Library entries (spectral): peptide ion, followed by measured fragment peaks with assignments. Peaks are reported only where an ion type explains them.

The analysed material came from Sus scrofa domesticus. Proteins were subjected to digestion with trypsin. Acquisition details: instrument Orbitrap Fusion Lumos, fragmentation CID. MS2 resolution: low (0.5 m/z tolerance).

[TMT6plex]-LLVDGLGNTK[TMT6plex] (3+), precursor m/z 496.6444
376.21 ... 28 y1; 377.19 ... 9 y1 13C; 420.83 ... 17 b6^2+; 449.48 ... 22 b7^2+; 456.24 ... 5 b2; 477.31 ... 14 y2
490.62 ... 100 precursor-H2O^3+; 556.95 ... 34 b9^2+; 591.37 ... 5 y3; 727.48 ... 16 b5
Chance of being right: 99%

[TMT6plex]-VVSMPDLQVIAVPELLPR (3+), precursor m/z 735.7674
272.15 ... 5 y2; 385.24 ... 4 y3; 486.31 ... 9 b7^2+; 550.36 ... 13 b8^2+; 599.82 ... 81 b9^2+; 646.21 ... 11 b4
656.47 ... 73 b10^2+; 692.06 ... 100 b11^2+; 724.40 ... 65 y6; 741.44 ... 9 b12^2+; 823.35 ... 23 y7; 824.46 ... 8 y7 13C
911.10 ... 11 b15^2+; 967.66 ... 15 b16^2+; 1007.49 ... 18 y9; 1008.43 ... 8 y9 13C; 1099.53 ... 5 b8
Chance of being right: 99%

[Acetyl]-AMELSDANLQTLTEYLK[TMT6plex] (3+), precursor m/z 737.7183
374.02 ... 19 b3; 375.07 ... 6 b3 13C; 376.18 ... 100 y1; 377.18 ... 20 y1 13C; 487.21 ... 34 b4; 488.23 ... 8 b4 13C
489.27 ... 63 y2; 490.30 ... 18 y2 13C; 574.19 ... 23 b5; 612.78 ... 13 y8^2+; 652.33 ... 38 y3; 665.36 ... 11 b12^2+
669.48 ... 6 y9^2+; 671.20 ... 8 b6-H2O; 715.71 ... 12 b13^2+; 717.55 ... 14 y10-H2O^2+; 760.38 ... 22 b7; 762.20 ... 22 y11^2+
781.27 ... 21 y4; 819.28 ... 14 y12^2+; 862.02 ... 71 b15^2+; 865.44 ... 6 y5-NH3; 882.39 ... 16 y5; 987.37 ... 15 b9
988.32 ... 11 b9 13C
Chance of being right: 99%

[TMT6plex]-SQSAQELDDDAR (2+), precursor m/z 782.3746
246.24 ... 28 y2; 317.25 ... 2 b1; 361.19 ... 10 y3; 445.13 ... 5 b2; 476.15 ... 15 y4; 532.23 ... 5 b3
591.20 ... 4 y5; 603.22 ... 7 b4; 704.27 ... 12 y6; 705.42 ... 4 y6 13C; 773.48 ... 27 precursor-H2O^2+; 833.32 ... 4 y7
860.40 ... 21 b6; 961.37 ... 3 y8; 973.45 ... 12 b7; 1032.42 ... 7 y9; 1070.45 ... 2 b8-H2O; 1088.52 ... 43 b8
1089.45 ... 3 b8 13C; 1119.44 ... 7 y10; 1203.48 ... 31 b9; 1204.45 ... 2 b9 13C; 1230.43 ... 3 y11-NH3; 1247.46 ... 4 y11
1300.52 ... 4 b10-H2O; 1318.61 ... 100 b10; 1389.59 ... 7 b11
Chance of being right: 99%

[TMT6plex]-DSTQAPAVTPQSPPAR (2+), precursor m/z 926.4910
345.18 ... 8 b1; 423.16 ... 3 y4-NH3; 432.23 ... 4 b2; 440.16 ... 11 y4; 533.29 ... 6 b3; 633.26 ... 8 a4
661.29 ... 37 b4; 704.21 ... 15 a5; 732.34 ... 49 b5; 735.29 ... 5 y7-NH3; 752.19 ... 40 y7; 753.05 ... 5 y7 13C
853.24 ... 20 y8; 854.19 ... 9 y8 13C; 900.27 ... 21 b7; 901.30 ... 8 b7 13C; 917.60 ... 16 precursor-H2O^2+; 952.48 ... 5 y9
999.49 ... 26 b8; 1023.56 ... 5 y10; 1082.52 ... 8 b9-H2O; 1100.51 ... 22 b9; 1101.37 ... 3 b9 13C; 1120.60 ... 100 y11
1121.62 ... 10 y11 13C; 1191.60 ... 31 y12; 1302.54 ... 4 y13-NH3; 1319.65 ... 8 y13; 1412.66 ... 10 b12; 1420.62 ... 6 y14
1507.78 ... 16 y15
Chance of being right: 99%